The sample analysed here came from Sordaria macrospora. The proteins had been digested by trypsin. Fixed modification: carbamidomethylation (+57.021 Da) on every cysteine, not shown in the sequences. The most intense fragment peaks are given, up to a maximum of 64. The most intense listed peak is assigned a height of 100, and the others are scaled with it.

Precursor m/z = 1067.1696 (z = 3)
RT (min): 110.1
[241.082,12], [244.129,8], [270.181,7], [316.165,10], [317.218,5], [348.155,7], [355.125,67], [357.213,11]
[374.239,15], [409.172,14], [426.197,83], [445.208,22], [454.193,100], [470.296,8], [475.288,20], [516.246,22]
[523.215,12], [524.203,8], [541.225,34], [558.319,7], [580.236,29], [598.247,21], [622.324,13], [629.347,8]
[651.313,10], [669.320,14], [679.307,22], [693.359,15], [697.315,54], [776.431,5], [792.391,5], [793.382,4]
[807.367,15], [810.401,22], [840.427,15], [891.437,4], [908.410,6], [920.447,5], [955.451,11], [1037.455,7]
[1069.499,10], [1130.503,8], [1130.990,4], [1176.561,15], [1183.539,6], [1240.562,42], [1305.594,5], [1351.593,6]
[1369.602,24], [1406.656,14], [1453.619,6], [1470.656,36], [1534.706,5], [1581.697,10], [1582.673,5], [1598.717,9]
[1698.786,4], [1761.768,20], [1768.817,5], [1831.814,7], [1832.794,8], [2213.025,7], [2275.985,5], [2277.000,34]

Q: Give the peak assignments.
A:
  241.082 b2
  244.129 int. VSG
  270.181 int. GVL
  316.165 int. PAF
  317.218 y3
  348.155 int. AFE
  355.125 b3
  357.213 y4-NH3
  374.239 y4
  426.197 a4
  445.208 int. PAFE
  454.193 b4
  475.288 y5
  516.246 int. PAFEA
  523.215 b5-H2O
  524.203 b5-NH3
  541.225 b5
  580.236 b6-H2O
  598.247 b6
  622.324 y6
  669.320 a7
  679.307 b7-H2O
  693.359 y7
  697.315 b7
  776.431 y8-CH4SO
  792.391 b8-H2O
  810.401 b8
  840.427 y8
  955.451 y9
  1069.499 y10
  1130.503 y21-NH3++
  1176.561 y12-CH4SO
  1183.539 y11
  1240.562 y12
  1351.593 y13-H2O
  1369.602 y13
  1406.656 y14-CH4SO
  1453.619 y14-NH3
  1470.656 y14
  1534.706 y15-CH4SO
  1581.697 y15-NH3
  1598.717 y15
  1761.768 y16
  1768.817 y17-CH4SO
  2213.025 y21-CH4SO
  2277.000 y21

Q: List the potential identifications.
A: (pyro)-QENVSGVLLPAFEAYQTEGNNDFAM(ox)TGLGK (0.99)

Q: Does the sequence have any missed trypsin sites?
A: No missed cleavages.

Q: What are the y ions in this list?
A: y3, y4, y5, y6, y7, y8, y9, y10, y11, y12, y13, y14, y15, y16 and y21.

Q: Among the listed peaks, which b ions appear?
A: b2, b3, b4, b5, b6, b7 and b8.

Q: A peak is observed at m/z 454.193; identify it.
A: m/z 454.193 is labelled b4, which refers to the first 4 residues (QENV), charge 1+.